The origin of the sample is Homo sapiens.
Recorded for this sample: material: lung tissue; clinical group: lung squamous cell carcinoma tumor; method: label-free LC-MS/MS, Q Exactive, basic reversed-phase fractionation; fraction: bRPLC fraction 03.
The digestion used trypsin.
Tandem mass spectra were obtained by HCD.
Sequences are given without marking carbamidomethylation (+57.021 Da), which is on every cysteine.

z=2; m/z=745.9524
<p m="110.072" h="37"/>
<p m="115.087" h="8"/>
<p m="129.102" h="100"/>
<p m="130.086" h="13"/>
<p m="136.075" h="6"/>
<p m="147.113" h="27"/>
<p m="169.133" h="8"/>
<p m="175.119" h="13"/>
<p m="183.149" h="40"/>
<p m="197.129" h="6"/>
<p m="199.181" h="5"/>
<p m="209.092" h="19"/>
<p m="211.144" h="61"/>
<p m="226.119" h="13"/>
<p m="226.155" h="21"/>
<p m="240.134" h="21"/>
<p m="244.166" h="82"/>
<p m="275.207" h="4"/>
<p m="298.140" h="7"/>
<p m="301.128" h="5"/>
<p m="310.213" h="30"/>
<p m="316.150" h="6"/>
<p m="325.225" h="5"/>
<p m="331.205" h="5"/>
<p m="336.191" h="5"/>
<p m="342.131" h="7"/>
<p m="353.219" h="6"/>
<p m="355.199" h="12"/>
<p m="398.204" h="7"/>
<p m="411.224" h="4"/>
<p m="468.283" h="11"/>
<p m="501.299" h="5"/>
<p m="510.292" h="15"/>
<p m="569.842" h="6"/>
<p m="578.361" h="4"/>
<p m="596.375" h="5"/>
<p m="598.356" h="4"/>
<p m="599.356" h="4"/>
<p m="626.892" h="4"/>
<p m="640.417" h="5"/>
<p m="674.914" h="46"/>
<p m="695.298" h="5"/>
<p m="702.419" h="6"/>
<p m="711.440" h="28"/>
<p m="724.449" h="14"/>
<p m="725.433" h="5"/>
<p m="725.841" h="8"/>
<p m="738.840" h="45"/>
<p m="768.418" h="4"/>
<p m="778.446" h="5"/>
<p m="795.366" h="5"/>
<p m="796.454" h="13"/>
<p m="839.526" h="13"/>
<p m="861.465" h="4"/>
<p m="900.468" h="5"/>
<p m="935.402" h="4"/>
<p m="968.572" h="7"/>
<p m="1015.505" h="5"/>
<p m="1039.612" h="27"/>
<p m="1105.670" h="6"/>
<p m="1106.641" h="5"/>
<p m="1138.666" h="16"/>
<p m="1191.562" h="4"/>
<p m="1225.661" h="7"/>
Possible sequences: {"[Carbamyl]-VPLVAEKPLKEPK": "99%"}
Modifications: carbamylation on the N-terminus; Theoretical neutral mass: 1489.8868 Da; Precursor mass error: +2.3 ppm; Taxon: Homo sapiens
Fragment matches: 147.113 = y1 | 244.166 = y2 | 501.299 = y4 | 711.440 = y6 | 839.526 = y7 | 968.572 = y8 | 1039.612 = y9 | 1138.666 = y10 | 569.842 = y10^2 | 674.914 = y12^2 | 240.134 = b2 | 353.219 = b3 | 129.102 = y1-18 | 130.086 = y1-17 | 226.155 = y2-18 | 355.199 = y3-18 | 596.375 = y5-18 | 115.087 = a1 | 325.225 = a3 | 310.213 = int PLV | 468.283 = int EKPL | 510.292 = int PLVAE